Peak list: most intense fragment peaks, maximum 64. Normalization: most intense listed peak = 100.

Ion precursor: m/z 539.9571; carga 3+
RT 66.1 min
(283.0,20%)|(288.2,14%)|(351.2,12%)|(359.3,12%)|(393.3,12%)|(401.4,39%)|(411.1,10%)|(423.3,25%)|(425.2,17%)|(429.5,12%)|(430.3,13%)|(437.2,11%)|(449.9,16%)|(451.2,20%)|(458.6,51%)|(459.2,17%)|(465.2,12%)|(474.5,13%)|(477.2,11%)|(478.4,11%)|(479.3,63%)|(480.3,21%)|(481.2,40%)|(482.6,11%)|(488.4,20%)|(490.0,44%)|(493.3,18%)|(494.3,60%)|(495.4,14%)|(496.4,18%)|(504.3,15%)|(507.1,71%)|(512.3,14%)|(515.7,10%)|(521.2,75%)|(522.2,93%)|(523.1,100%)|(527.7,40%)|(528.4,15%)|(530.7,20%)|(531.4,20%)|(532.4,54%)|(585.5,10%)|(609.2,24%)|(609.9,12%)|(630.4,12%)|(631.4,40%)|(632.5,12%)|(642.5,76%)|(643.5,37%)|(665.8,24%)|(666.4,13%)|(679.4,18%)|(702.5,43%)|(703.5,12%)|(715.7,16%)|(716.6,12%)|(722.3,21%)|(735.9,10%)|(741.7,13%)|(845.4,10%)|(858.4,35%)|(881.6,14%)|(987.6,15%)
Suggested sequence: SQAISSAAEAAVMILR
ID confidence: 0.99
Modifications: none
Molecular formula: C68H120N20O23S
Calculated mass: 1616.8556 Da
Precursor error: -3.8 ppm
Bonds covered: 7 of 15
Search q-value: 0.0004
Measured neutral mass: 1616.849 Da
Identified fragments: 288.2 is y2 | 401.4 is y3 | 423.3 is b9^2+ | 458.6 is b10^2+ | 494.3 is b11^2+ | 523.1 is y10^2+ | 532.4 is y4 | 631.4 is y5 | 632.5 is y5 isotope | 702.5 is y6 | 703.5 is y6 isotope | 845.4 is b9 | 987.6 is b11

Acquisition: The peptides come from proteins digested with trypsin. Acquired on LTQ Orbitrap Velos with CID. Fragments were measured at unit resolution, so match them within 0.5 m/z.